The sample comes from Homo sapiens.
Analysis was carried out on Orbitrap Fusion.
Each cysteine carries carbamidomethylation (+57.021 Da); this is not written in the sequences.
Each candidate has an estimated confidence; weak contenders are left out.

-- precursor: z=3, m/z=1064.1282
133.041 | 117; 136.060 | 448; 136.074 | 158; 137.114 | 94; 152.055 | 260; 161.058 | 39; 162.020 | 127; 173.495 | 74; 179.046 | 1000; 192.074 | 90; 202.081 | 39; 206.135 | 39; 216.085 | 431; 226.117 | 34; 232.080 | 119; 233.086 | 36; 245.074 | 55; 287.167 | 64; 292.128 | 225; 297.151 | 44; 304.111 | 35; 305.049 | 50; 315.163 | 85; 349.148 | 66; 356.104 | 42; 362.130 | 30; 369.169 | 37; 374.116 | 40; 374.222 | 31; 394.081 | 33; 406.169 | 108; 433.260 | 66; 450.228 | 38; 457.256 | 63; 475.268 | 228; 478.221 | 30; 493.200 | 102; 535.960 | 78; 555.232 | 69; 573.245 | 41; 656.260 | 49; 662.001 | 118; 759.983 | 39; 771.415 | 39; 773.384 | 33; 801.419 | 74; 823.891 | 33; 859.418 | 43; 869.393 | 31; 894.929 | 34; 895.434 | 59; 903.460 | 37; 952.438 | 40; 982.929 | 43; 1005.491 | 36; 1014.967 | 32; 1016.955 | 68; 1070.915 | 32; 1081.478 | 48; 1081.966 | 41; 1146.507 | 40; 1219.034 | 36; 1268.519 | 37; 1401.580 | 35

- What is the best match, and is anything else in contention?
  - K(+8)S(ph)PATPQAK(+8)PDGVTATAADEEEDEYSGGLC [very strong]

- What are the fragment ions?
  179.05 [y(1)+]; 292.13 [y(2)+]; 349.15 [y(3)+]; 406.17 [y(4)+]; 493.20 [y(5)+]; 656.26 [y(6)+]; 304.11 [b(2)+]; 573.25 [b(5)+]; 869.39 [b(8)+]; 1005.49 [b(9)+]; 773.38 [b(15)++]; 823.89 [b(16)++]; 859.42 [b(17)++]; 894.93 [b(18)++]; 952.44 [b(19)++]; 1016.96 [b(20)++]; 1081.48 [b(21)++]; 206.14 [b(2)-H3PO4+]; 192.07 [b(3)-H2O++]; 374.22 [b(4)-H3PO4+]; 475.27 [b(5)-H3PO4+]; 555.23 [b(5)-H2O+]; 771.42 [b(8)-H3PO4+]; 903.46 [b(19)-H3PO4++]; 1219.03 [b(24)-H3PO4++]; 202.08 [SGG internal]; 226.12 [PQ internal]; 245.07 [DE internal]; 297.15 [PQA internal]; 315.16 [ATAA internal]; 356.10 [DEE-H2O internal]; 369.17 [PDGV internal]; 374.12 [DEE internal]; 433.26 [PQAK(+8) internal]; 133.04 [Imm-C(cam)]; 136.07 [Imm-Y]; 895.43 [b(18)++ M+1]; 1081.97 [b(21)++ M+1]

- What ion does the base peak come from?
  m/z 179.046 is identified as y(1)+, representing the last residue (C), charge 1+.

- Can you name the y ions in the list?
  y1, y2, y3, y4, y5 and y6.

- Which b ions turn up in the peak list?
  b2, b5, b8, b9, b15, b16, b17, b18, b19, b20 and b21.

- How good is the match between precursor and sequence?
  m/z (calc) = 1064.1295; error = -1.3 ppm.